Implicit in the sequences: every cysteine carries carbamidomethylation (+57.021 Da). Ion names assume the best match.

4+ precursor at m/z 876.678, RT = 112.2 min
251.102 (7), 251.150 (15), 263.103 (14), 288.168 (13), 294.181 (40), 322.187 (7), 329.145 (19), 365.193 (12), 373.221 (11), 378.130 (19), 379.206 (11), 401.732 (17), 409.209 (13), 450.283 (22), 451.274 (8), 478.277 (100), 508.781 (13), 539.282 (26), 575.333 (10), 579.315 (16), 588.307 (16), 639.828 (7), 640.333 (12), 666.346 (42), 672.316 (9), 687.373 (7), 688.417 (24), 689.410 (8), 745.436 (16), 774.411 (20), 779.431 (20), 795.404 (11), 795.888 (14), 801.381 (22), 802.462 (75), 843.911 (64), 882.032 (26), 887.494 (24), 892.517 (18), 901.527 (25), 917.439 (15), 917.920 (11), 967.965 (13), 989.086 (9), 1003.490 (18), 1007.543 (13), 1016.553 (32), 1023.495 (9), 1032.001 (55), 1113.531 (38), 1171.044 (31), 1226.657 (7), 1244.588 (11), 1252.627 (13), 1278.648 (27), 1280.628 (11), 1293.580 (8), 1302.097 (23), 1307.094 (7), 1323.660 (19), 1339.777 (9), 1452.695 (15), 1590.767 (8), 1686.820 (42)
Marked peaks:
251.15  b2
263.10  DF internal
288.17  b6^2
294.18  y2
322.19  b3
329.15  GGVD internal
365.19  HAGV internal
373.22  b8^2
378.13  DFD internal
379.21  b4
401.73  b9^2
409.21  y3
450.28  a5
478.28  b5
508.78  b11^2
539.28  PLGGVD internal
575.33  b6
579.32  y5
639.83  b13^2
640.33  b13^2 iso1
688.42  b7
745.44  b8
802.46  b9
843.91  y15^2
901.53  b10
917.44  y16^2
967.97  y17^2
1003.49  y18^2
1016.55  b11
1023.50  y19-17^2
1032.00  y19^2
1113.53  y20^2
1171.04  y21^2
1244.59  y22^2
1252.63  y11
1278.65  b13
1293.58  y23-17^2
1302.10  y23^2
1323.66  y12
1452.70  y13
1686.82  y15
Top hit: IHAGVPLGGVDFDYGATFPHEANM(ox)DLLAGIDFK (confident)
Modified residues: oxidation on M24 | Calculated monoisotopic mass: 3502.6867 Da | Backbone bonds with an ion: 23 of 32 | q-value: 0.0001 | Order not fixed by the main ion series: I1-H2, P19-H20, N23-A28, G29-I30, F32-K33

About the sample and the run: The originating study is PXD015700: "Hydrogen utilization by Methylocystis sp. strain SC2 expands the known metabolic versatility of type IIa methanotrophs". This one is from Methylocystis hydrogenophila. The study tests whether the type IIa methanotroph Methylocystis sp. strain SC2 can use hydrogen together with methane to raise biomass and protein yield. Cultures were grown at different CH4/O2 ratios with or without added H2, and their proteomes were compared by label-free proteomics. Conditions of this sample: strain: SC2; material: cells. The proteins had been digested by trypsin. The spectra were recorded on Q Exactive.